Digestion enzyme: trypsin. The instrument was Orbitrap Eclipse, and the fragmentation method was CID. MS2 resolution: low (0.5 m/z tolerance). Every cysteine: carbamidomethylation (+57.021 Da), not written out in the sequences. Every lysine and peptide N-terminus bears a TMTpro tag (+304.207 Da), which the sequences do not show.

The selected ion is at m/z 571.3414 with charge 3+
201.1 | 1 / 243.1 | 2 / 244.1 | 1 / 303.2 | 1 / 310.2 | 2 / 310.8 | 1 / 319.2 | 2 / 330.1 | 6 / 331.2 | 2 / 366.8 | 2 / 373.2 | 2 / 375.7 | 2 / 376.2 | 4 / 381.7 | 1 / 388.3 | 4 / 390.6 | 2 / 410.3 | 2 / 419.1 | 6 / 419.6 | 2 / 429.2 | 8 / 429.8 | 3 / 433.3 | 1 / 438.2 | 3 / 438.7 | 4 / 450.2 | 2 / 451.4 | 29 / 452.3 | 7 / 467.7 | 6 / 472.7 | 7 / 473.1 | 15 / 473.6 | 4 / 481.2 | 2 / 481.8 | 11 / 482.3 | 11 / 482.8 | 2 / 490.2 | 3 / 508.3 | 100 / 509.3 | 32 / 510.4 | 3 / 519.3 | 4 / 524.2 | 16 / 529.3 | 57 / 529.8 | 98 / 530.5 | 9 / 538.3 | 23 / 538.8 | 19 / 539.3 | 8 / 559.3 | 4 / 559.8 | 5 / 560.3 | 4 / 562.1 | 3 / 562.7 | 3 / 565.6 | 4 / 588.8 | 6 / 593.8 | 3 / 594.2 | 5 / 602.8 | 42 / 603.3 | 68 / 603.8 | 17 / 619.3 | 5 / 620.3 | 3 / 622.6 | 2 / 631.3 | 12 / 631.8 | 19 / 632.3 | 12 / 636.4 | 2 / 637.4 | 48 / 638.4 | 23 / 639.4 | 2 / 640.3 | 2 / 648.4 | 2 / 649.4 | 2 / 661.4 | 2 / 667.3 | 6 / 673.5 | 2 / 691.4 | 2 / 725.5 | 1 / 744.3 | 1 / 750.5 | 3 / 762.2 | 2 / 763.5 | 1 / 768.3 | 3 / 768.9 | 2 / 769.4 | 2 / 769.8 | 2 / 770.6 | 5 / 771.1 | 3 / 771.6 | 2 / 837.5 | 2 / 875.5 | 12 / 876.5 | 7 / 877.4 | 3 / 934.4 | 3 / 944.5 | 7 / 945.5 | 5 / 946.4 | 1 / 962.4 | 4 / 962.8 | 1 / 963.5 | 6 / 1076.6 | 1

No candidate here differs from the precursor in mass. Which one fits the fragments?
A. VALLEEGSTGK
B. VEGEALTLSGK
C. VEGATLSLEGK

The peptide is VEGATLSLEGK (C). In terms of matched b and y ions, the counts are 5 for A, 3 for B and 13 for C.

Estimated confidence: 0.99
Annotation:
b6-H2O++: 429.2
y1+: 451.4
y1+ isotope: 452.3
b7++: 481.8
y2+: 508.3
y2+ isotope: 509.3
b8-H2O++: 529.3
b8++: 538.3
b9++: 603.3
y3-H2O+: 619.3
b10++: 631.8
y3+: 637.4
y3+ isotope: 638.4
b4+: 661.4
y4+: 750.5
y5+: 837.5
b6+: 875.5
b6+ isotope: 876.5
b7+: 962.4